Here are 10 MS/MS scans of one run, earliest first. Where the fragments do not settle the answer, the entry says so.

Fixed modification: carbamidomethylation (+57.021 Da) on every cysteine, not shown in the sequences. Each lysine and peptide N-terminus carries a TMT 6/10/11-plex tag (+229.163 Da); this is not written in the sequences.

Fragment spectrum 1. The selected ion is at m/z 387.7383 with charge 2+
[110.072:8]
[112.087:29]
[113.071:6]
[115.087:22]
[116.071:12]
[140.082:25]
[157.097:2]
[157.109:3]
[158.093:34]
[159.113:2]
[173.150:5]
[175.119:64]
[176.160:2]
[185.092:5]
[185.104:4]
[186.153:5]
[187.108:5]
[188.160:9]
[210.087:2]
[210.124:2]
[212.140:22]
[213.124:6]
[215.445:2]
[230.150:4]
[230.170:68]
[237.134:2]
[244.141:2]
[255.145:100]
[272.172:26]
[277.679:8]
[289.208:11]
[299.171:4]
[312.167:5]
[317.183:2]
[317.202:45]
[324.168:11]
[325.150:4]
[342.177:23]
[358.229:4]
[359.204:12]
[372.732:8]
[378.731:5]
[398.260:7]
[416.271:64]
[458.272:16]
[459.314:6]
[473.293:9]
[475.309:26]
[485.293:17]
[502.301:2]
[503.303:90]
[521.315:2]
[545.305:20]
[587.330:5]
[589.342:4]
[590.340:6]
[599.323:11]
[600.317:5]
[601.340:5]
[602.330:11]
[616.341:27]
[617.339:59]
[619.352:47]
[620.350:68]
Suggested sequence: unassigned

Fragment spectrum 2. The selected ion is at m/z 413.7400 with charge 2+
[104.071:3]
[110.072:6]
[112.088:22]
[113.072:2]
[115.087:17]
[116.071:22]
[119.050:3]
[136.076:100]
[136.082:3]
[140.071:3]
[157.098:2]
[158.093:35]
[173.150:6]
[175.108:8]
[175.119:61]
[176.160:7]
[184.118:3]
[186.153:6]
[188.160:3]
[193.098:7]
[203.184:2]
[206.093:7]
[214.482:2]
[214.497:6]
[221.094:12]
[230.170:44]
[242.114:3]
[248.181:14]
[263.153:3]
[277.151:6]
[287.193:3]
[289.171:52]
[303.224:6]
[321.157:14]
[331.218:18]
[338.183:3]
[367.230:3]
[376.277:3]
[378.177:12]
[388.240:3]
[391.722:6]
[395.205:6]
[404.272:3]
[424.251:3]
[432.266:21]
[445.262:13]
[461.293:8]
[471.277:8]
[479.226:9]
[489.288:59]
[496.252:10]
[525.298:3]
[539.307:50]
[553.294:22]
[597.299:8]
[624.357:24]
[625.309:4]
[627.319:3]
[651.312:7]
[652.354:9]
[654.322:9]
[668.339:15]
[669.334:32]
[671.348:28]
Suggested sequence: no reliable match

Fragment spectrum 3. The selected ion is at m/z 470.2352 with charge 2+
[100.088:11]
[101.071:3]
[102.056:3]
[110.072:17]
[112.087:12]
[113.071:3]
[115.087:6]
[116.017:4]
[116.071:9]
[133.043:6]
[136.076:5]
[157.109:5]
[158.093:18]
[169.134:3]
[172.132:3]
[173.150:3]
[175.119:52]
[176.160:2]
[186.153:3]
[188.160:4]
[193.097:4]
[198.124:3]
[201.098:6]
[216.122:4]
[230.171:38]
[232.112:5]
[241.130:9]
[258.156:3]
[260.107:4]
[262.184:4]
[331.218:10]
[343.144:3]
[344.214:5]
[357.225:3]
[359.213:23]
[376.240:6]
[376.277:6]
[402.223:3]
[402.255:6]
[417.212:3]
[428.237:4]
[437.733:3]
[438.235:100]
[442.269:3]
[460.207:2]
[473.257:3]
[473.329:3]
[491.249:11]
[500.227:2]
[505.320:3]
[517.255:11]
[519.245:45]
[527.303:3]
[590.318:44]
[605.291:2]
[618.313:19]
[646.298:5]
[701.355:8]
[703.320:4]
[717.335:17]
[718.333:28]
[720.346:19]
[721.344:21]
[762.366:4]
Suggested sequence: unassigned

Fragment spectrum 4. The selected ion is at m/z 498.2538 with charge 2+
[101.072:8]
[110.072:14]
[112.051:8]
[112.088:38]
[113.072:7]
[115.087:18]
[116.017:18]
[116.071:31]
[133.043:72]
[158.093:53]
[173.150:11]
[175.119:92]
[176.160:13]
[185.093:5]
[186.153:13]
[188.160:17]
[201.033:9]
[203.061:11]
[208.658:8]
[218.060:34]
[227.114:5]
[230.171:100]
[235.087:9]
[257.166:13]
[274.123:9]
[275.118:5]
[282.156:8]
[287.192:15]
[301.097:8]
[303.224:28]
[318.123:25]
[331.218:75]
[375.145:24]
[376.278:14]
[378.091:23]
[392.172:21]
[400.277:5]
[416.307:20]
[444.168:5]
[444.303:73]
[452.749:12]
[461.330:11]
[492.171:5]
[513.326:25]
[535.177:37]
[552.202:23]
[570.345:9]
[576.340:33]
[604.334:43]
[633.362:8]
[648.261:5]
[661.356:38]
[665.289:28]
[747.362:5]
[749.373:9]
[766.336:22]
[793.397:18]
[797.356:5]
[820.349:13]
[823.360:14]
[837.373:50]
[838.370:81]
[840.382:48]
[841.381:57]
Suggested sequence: no confident match

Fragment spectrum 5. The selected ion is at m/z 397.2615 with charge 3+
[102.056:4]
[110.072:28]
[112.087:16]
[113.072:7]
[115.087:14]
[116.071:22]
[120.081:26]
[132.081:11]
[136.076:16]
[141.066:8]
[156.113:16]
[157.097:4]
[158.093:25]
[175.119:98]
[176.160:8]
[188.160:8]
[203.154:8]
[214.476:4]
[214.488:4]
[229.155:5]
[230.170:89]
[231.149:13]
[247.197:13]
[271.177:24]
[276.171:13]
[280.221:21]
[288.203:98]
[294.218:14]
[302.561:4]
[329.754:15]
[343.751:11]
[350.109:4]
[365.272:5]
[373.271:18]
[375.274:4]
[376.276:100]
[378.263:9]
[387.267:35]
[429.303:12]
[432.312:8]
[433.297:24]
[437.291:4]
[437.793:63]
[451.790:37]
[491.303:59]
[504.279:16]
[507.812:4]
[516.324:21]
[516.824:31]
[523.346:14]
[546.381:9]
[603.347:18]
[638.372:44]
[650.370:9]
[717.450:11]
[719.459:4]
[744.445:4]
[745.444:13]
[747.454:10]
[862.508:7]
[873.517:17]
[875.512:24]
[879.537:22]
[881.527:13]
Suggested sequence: unknown

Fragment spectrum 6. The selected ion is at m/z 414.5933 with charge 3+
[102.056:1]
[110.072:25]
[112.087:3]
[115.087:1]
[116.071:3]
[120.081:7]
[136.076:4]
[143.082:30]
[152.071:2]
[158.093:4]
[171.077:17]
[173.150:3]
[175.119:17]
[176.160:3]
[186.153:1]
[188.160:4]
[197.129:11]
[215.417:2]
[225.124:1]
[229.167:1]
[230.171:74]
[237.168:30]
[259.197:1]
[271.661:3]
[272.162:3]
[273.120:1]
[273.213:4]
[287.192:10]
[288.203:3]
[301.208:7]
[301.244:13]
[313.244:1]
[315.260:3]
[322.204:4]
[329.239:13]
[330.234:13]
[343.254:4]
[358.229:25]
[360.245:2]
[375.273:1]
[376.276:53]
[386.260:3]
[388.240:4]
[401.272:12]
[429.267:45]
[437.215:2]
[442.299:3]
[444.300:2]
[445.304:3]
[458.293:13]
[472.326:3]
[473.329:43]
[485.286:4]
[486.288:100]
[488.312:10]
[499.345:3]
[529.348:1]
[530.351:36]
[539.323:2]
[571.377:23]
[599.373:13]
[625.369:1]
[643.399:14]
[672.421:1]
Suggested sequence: unidentified

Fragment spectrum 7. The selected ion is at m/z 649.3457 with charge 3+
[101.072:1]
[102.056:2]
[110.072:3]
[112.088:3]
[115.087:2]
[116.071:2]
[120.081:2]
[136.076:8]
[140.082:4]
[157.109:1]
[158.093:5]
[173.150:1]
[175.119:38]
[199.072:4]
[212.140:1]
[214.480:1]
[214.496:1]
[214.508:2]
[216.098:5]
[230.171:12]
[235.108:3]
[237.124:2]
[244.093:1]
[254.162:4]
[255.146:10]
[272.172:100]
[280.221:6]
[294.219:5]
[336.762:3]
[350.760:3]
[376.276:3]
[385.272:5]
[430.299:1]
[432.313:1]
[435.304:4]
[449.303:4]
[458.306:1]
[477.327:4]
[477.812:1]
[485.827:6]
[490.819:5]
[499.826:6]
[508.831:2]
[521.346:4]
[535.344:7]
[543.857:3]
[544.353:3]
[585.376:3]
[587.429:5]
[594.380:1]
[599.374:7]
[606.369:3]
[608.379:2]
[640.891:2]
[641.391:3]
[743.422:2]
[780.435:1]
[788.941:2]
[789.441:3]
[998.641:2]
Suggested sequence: not identified

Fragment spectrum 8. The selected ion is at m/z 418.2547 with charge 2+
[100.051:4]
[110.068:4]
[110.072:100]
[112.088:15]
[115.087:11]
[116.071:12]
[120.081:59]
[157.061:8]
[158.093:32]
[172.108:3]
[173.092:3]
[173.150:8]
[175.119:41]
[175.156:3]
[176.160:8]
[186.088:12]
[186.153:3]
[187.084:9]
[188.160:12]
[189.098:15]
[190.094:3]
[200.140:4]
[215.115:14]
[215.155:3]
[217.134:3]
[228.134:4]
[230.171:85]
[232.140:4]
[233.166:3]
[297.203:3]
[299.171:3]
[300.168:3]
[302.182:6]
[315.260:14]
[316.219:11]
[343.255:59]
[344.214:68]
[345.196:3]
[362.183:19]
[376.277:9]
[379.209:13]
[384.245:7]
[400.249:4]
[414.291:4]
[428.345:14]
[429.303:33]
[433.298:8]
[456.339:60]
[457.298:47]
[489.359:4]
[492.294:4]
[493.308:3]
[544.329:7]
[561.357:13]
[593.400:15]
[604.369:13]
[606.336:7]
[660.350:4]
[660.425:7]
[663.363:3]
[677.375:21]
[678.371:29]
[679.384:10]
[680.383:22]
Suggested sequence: no confident match

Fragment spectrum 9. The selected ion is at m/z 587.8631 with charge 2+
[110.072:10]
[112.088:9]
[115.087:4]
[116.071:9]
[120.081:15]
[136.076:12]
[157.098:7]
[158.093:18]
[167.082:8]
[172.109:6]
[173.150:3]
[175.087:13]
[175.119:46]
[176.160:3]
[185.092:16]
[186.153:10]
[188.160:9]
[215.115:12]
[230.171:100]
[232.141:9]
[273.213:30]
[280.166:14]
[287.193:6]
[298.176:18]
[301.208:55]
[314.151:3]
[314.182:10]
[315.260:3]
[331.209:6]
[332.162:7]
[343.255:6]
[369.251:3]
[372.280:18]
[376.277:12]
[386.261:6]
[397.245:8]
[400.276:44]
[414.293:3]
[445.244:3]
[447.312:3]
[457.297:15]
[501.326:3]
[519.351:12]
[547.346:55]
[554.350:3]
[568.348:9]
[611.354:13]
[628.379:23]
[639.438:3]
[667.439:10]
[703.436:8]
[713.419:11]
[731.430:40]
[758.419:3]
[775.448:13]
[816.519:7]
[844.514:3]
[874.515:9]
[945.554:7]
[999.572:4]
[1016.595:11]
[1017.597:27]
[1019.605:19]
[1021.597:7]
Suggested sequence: unknown

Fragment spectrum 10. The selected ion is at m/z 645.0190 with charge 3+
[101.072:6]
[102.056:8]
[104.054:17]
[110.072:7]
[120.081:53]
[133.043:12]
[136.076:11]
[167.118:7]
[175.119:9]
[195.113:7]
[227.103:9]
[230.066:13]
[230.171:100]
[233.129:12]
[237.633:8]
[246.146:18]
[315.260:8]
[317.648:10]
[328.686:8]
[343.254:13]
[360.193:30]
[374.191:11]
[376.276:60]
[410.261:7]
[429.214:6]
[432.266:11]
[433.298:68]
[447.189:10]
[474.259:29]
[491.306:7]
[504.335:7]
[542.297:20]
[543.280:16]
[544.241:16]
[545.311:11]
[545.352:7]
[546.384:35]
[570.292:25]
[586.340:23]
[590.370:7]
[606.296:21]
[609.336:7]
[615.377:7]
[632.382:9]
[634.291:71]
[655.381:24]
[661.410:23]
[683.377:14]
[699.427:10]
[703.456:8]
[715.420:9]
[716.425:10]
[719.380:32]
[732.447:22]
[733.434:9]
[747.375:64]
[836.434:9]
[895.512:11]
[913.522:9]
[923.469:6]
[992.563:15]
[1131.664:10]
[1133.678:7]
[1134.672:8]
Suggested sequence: unassigned
Several fragments fit a peptide of similar m/z: LQDLVDK (2+, m/z 644.90): y1+ = 376.276, y2+ = 491.306, b3+ = 586.340, y3+ = 590.370, b4+ = 699.427, y4+ = 703.456, b6+ = 913.522

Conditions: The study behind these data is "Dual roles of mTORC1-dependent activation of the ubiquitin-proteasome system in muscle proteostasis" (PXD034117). Material from Mus musculus was analysed. Experimental condition: material: skeletal muscle. The sample was digested using trypsin. Instrument used: Q Exactive HF.